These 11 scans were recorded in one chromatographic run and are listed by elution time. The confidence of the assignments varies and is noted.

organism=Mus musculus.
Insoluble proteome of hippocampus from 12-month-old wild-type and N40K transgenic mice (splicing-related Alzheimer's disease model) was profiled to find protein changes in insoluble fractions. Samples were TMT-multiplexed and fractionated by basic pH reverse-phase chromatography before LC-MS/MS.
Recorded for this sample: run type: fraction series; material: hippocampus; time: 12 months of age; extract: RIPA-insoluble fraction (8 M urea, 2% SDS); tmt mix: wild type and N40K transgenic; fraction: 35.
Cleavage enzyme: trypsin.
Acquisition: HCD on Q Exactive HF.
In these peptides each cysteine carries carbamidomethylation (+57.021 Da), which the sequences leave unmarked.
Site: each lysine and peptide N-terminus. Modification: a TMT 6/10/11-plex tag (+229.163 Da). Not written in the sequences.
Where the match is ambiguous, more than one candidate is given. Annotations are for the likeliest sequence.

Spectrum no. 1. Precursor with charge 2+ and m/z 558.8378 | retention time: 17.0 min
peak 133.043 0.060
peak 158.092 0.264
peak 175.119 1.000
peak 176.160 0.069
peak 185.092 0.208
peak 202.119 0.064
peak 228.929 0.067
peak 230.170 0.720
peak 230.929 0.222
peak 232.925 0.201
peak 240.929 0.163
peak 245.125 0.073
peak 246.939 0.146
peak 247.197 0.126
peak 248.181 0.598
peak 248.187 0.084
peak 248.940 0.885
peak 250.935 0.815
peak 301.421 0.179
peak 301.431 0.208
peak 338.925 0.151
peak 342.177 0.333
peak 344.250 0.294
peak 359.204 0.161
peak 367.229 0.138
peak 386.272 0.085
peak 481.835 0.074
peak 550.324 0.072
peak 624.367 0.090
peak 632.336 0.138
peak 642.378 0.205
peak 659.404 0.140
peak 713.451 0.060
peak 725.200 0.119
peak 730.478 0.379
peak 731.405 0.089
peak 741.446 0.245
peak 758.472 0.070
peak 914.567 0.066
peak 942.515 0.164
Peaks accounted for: [(175.119, "y1"), (359.204, "y3"), (632.336, "y6"), (731.405, "y7"), (386.272, "b1"), (659.404, "b4"), (758.472, "b5"), (158.092, "y1-NH3"), (245.125, "y2-NH3"), (342.177, "y3-NH3"), (642.378, "b4-NH3"), (741.446, "b5-NH3"), (730.478, "a5"), (550.324, "precursor-NH3++"), (230.170, "whole tag")]
Proposed peptides: {"RVSSVPSR": "good, 90%"}
Molecular formula: C44[13C]4H86N15[15N]O14 | Protein's organism: Mus musculus | Precursor neutral mass: 1115.661 Da

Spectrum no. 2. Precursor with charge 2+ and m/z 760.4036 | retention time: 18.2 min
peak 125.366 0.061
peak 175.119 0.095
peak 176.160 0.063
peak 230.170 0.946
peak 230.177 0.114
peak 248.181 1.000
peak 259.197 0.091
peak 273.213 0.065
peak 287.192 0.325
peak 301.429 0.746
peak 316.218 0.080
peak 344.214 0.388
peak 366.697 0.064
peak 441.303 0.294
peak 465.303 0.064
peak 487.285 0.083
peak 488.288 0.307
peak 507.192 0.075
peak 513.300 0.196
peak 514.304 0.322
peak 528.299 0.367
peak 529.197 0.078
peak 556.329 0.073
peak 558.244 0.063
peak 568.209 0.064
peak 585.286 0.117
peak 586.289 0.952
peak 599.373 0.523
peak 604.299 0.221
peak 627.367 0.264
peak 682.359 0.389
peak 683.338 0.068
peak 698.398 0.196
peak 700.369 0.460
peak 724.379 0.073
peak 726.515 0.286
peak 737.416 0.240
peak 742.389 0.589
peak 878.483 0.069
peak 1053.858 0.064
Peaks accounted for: nothing assigned
Proposed peptides: none found
Precursor neutral mass: 1518.793 Da

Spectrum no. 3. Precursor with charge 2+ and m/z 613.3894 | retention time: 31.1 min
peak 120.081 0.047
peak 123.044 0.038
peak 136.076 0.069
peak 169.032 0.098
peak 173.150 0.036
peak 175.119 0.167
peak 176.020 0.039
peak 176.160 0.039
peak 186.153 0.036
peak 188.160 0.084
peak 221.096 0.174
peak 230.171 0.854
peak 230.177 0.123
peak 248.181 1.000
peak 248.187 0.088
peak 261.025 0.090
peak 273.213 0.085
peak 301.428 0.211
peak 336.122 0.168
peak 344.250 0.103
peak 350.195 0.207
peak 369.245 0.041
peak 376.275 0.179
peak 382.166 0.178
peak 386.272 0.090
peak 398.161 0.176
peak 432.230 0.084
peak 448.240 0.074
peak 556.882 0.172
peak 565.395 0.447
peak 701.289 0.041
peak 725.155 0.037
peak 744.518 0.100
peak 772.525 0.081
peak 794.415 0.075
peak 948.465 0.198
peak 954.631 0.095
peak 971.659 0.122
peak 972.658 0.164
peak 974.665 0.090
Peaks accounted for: nothing assigned
Proposed peptides: no reliable match
Precursor neutral mass: 1224.764 Da

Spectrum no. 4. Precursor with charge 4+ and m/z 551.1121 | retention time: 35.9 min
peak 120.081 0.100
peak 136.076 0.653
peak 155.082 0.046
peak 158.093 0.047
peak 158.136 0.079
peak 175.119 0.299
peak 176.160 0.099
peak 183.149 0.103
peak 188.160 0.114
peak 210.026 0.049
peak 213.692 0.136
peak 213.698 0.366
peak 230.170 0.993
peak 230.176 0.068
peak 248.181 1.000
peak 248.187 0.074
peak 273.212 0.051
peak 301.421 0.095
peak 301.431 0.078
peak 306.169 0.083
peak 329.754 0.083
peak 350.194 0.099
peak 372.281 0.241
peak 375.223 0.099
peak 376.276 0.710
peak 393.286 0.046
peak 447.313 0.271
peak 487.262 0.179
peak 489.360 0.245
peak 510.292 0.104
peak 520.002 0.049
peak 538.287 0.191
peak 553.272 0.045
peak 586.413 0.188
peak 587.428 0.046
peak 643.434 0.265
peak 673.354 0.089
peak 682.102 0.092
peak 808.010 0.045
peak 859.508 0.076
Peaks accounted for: nothing assigned
Proposed peptides: unknown
Precursor neutral mass: 2200.419 Da

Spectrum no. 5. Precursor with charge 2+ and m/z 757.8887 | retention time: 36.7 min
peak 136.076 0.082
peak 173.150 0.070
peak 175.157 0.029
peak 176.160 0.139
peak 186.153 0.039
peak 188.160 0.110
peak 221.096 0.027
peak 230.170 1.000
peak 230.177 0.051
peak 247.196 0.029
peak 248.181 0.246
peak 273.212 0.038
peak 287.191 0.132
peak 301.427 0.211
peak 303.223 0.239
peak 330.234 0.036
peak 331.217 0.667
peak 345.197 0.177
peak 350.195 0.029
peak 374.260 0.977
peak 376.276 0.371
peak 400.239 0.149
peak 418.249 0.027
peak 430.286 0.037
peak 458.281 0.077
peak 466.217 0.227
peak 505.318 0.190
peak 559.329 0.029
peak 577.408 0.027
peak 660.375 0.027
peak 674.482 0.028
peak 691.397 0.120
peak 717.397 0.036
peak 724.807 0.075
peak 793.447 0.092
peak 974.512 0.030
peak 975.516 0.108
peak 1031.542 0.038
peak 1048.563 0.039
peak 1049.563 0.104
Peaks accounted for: nothing assigned
Proposed peptides: unidentified
Precursor neutral mass: 1513.763 Da

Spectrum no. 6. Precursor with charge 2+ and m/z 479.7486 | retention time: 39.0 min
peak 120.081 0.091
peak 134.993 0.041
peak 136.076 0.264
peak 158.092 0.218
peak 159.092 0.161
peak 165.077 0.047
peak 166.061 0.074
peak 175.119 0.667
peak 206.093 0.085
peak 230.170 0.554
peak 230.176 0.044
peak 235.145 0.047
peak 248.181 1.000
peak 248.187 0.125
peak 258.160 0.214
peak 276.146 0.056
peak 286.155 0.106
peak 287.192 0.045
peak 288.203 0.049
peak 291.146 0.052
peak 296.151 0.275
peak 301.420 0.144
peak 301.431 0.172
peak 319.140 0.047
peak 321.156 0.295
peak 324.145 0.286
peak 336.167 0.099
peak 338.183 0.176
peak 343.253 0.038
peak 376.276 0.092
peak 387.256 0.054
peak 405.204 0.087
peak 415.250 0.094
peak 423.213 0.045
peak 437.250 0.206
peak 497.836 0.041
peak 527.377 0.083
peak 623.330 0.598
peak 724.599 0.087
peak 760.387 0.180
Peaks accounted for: nothing assigned
Proposed peptides: none found
Precursor neutral mass: 957.483 Da

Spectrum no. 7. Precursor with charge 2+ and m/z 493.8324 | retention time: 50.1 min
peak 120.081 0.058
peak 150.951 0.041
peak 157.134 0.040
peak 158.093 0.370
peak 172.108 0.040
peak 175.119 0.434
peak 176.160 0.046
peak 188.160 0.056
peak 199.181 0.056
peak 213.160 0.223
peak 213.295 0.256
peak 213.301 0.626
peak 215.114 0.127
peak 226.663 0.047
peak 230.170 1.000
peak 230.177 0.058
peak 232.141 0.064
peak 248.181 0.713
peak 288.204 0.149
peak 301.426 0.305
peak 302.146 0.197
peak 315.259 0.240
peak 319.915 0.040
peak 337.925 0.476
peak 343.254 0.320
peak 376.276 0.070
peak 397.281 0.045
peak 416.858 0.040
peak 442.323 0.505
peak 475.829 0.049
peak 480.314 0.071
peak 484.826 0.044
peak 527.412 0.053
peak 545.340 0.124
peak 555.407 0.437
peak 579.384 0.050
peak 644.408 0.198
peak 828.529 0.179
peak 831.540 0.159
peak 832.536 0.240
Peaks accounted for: [(175.119, "y1"), (232.141, "y2"), (545.340, "y5"), (644.408, "y6"), (343.254, "b1"), (442.323, "b2"), (555.407, "b3"), (158.093, "y1-NH3"), (215.114, "y2-NH3"), (302.146, "y3-NH3"), (315.259, "a1"), (527.412, "a3"), (484.826, "precursor-H2O++"), (230.170, "whole tag")]
Proposed peptides: {"IVLISGR": "speculative, 30%", "LVILSGR": "speculative, 30%", "none of these": "tentative, 40%"}
Mass alone cannot separate the I and L versions.
Precursor neutral mass: 985.650 Da

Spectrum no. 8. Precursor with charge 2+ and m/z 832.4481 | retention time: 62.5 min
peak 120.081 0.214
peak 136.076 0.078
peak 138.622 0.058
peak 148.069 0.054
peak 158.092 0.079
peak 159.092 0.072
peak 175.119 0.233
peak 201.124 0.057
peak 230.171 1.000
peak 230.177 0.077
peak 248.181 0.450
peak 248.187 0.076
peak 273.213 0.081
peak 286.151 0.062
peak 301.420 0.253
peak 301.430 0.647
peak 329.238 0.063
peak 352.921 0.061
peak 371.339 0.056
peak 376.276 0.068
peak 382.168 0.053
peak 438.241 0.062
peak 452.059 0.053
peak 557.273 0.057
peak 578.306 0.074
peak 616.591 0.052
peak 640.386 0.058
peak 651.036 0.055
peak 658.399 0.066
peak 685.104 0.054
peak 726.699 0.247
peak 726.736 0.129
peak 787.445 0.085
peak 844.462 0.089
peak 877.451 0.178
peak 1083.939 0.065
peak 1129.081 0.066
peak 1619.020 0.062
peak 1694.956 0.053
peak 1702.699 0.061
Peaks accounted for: [(175.119, "y1"), (578.306, "y4"), (877.451, "y7"), (329.238, "b1"), (658.399, "b4"), (787.445, "b5"), (844.462, "b6"), (158.092, "y1-NH3"), (286.151, "y2-NH3"), (640.386, "b4-H2O"), (120.081, "immonium F"), (230.171, "whole tag")]
Proposed peptides: {"VESLEGIEFQQR": "good, 95%"}
Molecular formula: C70[13C]4H119N18[15N]O24 | Protein's organism: Mus musculus | Precursor neutral mass: 1662.882 Da

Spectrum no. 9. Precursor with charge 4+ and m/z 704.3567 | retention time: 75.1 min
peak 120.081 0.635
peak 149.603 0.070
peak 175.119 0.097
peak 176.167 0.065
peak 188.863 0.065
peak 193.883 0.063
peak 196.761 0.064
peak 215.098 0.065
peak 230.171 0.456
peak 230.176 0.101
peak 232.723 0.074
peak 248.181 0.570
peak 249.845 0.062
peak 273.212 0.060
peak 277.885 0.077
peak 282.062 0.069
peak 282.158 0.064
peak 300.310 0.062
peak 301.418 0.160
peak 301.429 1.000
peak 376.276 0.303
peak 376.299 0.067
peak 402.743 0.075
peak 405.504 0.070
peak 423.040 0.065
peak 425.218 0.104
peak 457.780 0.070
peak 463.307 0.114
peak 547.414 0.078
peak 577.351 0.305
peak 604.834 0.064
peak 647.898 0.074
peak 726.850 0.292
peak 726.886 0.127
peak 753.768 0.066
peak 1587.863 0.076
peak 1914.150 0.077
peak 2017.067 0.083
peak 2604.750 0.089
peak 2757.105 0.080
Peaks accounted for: nothing assigned
Proposed peptides: no reliable match
Precursor neutral mass: 2813.398 Da

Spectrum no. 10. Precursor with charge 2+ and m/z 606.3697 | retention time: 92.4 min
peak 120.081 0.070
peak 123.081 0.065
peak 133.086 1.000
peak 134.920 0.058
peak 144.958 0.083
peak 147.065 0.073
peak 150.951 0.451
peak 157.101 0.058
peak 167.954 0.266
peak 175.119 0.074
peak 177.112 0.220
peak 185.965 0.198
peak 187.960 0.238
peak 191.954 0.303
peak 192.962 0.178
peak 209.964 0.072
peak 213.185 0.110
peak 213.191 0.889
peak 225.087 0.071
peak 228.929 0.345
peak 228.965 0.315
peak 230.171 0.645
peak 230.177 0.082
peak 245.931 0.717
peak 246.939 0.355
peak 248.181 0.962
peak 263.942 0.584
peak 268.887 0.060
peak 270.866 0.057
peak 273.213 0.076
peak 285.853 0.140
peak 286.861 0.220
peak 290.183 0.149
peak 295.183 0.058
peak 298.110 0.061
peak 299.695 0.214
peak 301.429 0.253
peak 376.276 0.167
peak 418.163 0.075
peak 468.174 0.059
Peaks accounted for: nothing assigned
Proposed peptides: unidentified
Precursor neutral mass: 1210.725 Da

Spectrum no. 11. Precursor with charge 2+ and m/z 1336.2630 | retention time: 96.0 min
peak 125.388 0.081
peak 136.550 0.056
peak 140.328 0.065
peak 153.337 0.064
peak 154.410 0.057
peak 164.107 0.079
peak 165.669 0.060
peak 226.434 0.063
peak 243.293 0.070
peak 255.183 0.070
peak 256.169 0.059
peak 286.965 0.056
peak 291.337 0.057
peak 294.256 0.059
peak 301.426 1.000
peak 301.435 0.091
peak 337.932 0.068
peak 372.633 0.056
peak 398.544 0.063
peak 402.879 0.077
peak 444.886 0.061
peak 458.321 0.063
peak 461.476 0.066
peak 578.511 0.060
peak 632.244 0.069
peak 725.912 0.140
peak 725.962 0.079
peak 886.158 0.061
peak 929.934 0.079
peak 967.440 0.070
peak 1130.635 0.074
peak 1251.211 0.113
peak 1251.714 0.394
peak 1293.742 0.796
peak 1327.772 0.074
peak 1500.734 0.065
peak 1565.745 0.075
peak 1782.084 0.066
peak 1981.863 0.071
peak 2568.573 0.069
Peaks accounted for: nothing assigned
Proposed peptides: unknown
Precursor neutral mass: 2670.511 Da